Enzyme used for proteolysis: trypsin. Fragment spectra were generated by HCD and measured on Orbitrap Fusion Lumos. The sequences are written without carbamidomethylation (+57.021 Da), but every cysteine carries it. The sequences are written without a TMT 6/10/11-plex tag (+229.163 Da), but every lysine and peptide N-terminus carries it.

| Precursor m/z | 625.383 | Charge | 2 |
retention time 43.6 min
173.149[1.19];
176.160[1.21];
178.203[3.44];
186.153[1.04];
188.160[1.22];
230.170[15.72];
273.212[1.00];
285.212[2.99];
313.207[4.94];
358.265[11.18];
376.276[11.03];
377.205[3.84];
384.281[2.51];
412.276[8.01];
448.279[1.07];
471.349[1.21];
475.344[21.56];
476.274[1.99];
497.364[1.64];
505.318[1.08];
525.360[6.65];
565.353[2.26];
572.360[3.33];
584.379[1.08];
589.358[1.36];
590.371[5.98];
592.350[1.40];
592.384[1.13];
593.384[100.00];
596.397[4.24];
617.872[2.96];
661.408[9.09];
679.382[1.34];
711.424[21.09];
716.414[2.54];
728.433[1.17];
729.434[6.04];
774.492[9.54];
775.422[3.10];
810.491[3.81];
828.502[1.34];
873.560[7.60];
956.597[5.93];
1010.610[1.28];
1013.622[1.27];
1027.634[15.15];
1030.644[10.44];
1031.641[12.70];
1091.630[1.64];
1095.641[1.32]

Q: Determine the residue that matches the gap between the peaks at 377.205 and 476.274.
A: They sit 99.069 apart, and that matches valine (V) (residue mass 99.068).

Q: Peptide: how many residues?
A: The peptide has 7 residues.

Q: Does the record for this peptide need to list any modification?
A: Yes. To report: oxidation on M1.

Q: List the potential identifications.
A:
1. M(+15.99)VIADVK | 99%

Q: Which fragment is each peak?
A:
  230.170 intact tag
  358.265 y1-H2O
  376.276 y1
  377.205 b1
  412.276 b2-CH4SO
  448.279 a2
  475.344 y2
  476.274 b2
  525.360 b3-CH4SO
  572.360 y3-H2O
  589.358 b3
  590.371 y3
  593.384 parent-CH4SO++
  596.397 b4-CH4SO
  661.408 y4
  711.424 b5-CH4SO
  774.492 y5
  775.422 b5
  810.491 b6-CH4SO
  873.560 y6

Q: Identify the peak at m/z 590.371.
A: The annotation at m/z 590.371 is y3, which stands for the last 3 residues (DVK), charge 1+.

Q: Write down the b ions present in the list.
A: b1, b2, b3 and b5.